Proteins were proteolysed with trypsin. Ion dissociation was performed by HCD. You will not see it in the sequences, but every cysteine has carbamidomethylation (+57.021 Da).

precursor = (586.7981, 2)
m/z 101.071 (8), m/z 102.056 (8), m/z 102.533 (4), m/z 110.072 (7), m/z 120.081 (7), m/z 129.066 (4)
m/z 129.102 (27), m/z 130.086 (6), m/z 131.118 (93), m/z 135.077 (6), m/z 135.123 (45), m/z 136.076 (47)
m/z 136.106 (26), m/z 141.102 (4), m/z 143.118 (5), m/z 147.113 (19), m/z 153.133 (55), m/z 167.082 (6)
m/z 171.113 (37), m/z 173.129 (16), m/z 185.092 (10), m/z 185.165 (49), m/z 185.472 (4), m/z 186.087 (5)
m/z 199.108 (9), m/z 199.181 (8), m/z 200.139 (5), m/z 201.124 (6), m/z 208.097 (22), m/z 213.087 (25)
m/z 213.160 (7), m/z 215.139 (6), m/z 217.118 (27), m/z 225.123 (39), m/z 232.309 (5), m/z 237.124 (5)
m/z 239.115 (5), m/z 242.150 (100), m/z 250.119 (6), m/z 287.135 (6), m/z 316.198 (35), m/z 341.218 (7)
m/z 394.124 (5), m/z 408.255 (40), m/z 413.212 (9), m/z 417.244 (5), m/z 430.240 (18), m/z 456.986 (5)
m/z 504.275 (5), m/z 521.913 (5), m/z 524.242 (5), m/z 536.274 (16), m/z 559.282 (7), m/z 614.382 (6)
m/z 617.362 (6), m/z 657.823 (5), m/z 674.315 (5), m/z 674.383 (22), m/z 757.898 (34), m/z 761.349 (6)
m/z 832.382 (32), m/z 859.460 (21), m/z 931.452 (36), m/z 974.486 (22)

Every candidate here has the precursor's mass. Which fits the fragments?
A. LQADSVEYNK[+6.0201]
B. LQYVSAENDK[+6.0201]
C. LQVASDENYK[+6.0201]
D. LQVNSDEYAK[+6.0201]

(C)
Tally of matched b and y ions: 5 for A, 4 for B, 10 for C and 5 for D.

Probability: 0.99
Labelled peaks:
153.133 → y_1
316.198 → y_2
430.240 → y_3
559.282 → y_4
674.315 → y_5
761.349 → y_6
832.382 → y_7
931.452 → y_8
242.150 → b_2
341.218 → b_3
135.123 → y_1-H2O
136.106 → y_1-NH3
413.212 → y_3-NH3
225.123 → b_2-NH3
101.071 → immonium Q
102.056 → immonium E
136.076 → immonium Y